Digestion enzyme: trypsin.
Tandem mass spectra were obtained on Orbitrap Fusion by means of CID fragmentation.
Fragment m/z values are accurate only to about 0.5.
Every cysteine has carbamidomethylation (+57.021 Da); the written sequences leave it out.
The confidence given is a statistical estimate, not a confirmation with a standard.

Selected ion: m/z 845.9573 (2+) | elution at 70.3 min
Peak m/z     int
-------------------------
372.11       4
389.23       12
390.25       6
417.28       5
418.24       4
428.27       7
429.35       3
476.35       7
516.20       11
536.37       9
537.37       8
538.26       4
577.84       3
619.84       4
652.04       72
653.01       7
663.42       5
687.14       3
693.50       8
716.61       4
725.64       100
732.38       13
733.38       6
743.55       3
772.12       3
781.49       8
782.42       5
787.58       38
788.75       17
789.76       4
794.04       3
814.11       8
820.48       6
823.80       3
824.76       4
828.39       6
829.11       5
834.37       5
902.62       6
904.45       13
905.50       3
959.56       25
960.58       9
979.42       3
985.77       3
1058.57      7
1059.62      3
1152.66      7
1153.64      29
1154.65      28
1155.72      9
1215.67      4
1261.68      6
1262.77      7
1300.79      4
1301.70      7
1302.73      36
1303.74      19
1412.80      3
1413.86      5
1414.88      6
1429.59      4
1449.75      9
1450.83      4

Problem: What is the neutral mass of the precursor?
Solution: The m/z less the proton mass (1.00728), all multiplied by 2, is 1689.900 Da.

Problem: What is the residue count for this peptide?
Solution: Peptide length = 15 residues.

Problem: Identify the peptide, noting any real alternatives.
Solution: LQFPM(+15.99)VGDPTLTISR
Confidence: firm

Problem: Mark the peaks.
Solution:
ion	m/z
b3+	389.23
y4+	476.35
y12++	652.04
y13++	725.64
b6+	732.38
b6+ M+1	733.38
y7+	787.58
y7+ M+1	788.75
y8+	902.62
b8+	904.45
b8+ M+1	905.50
y9+	959.56
y9+ M+1	960.58
y10+	1058.57
y10+ M+1	1059.62
b11+	1215.67
y12+	1302.73
y12+ M+1	1303.74
b13-NH3+	1412.80
y13+	1449.75
y13+ M+1	1450.83

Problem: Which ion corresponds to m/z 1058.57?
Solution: m/z 1058.57 is assigned as y10+, that is, the last 10 residues (VGDPTLTISR), charge 1+.